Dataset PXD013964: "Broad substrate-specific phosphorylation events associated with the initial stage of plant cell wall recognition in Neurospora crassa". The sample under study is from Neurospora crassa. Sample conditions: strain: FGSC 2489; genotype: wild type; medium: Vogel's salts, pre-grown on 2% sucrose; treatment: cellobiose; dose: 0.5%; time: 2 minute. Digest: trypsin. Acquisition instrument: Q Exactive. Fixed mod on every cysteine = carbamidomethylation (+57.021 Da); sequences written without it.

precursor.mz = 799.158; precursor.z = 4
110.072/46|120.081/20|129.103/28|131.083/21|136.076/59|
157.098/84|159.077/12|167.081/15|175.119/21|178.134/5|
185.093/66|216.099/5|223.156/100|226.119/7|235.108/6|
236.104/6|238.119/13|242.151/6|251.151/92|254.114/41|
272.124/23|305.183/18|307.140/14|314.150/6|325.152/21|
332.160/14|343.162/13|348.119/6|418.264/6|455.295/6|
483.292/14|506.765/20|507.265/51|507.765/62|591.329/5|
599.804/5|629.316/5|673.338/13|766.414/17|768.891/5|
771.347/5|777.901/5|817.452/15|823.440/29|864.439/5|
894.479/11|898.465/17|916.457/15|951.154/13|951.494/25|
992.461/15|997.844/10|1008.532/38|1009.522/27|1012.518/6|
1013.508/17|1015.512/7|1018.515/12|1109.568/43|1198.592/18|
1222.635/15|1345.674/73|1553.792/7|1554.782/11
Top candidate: SPSAGTGGSGSGRPAVANKPSFLTGGAGPGGHLSAK as its M+1 isotope - 25%; alternatively SPSAGTGGSGSGR[Deamidated]PAVANKPSFLTGGAGPGGHLSAK - 10%
The extra dalton could be deamidation or an isotope peak.
Identified fragments (best match): y3 (305.183), y4 (418.264), y8 (766.414), y9 (823.440), y10 (894.479), y11 (951.494), y12 (1008.532), y13 (1109.568), y14 (1222.635), y17 (1553.792), y19++ (898.465), b2 (185.093), b3 (272.124), b4 (343.162), y1-H2O (129.103), y17-NH3++ (768.891), b2-H2O (167.081), b3-H2O (254.114), b4-H2O (325.152), a2 (157.098), internal-SAG (216.099), internal-AGP (226.119), internal-AVA (242.151), internal-PSF-H2O (314.150), internal-PSF (332.160), immonium H (110.072), immonium F (120.081), y17 13C (1554.782)